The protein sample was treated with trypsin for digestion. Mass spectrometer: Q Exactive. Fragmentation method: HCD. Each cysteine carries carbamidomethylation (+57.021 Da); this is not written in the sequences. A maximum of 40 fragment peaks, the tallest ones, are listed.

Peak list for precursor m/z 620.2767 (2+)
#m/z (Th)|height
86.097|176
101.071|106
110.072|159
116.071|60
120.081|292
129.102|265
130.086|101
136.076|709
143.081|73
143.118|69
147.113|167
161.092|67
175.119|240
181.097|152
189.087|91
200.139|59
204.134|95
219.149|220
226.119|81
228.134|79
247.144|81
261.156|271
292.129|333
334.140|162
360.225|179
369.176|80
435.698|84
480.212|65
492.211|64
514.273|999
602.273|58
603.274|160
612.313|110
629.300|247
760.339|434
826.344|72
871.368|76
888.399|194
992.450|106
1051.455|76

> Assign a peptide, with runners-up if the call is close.
1. STYQMDPANGR, probability 99%

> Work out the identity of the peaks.
  101.07 imm. Q
  136.08 imm. Y
  161.09 a2
  175.12 y1
  189.09 b2
  292.13 int YQ
  334.14 b3-H2O
  435.70 y8-H2O++
  480.21 b4
  514.27 y5
  629.30 y6
  760.34 y7
  871.37 y8-NH3
  888.40 y8
  1051.46 y9